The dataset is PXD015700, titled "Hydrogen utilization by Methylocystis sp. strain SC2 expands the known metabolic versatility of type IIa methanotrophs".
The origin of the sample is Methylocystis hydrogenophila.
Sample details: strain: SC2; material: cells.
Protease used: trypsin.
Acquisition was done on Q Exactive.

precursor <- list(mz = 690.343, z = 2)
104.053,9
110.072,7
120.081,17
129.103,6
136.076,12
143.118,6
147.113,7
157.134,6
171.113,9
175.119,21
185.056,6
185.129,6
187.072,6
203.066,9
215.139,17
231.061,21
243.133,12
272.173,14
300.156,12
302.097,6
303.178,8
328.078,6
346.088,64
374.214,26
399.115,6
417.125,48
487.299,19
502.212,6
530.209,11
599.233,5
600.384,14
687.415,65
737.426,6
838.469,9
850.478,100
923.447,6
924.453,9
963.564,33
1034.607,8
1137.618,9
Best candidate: DDDALYSLIAQR (99%)
Modifications: none
Molecular formula: C59H94N16O22
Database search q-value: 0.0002
Neutral mass: 1378.671 Da
Fragment assignments:
104.053,9 <none>
110.072,7 <none>
120.081,17 <none>
129.103,6 <none>
136.076,12 <immonium Y>
143.118,6 <none>
147.113,7 <none>
157.134,6 <internal AL-CO>
171.113,9 <none>
175.119,21 <y1>
185.056,6 <none>
185.129,6 <internal AL>
187.072,6 <internal DA>
203.066,9 <a2>
215.139,17 <none>
231.061,21 <b2>
243.133,12 <none>
272.173,14 <none>
300.156,12 <internal DAL>
302.097,6 <internal DDA>
303.178,8 <y2>
328.078,6 <b3-H2O>
346.088,64 <b3>
374.214,26 <y3>
399.115,6 <b4-H2O>
417.125,48 <b4>
487.299,19 <y4>
502.212,6 <a5>
530.209,11 <b5>
599.233,5 <none>
600.384,14 <y5>
687.415,65 <y6>
737.426,6 <none>
838.469,9 <none>
850.478,100 <y7>
923.447,6 <none>
924.453,9 <none>
963.564,33 <y8>
1034.607,8 <y9>
1137.618,9 <none>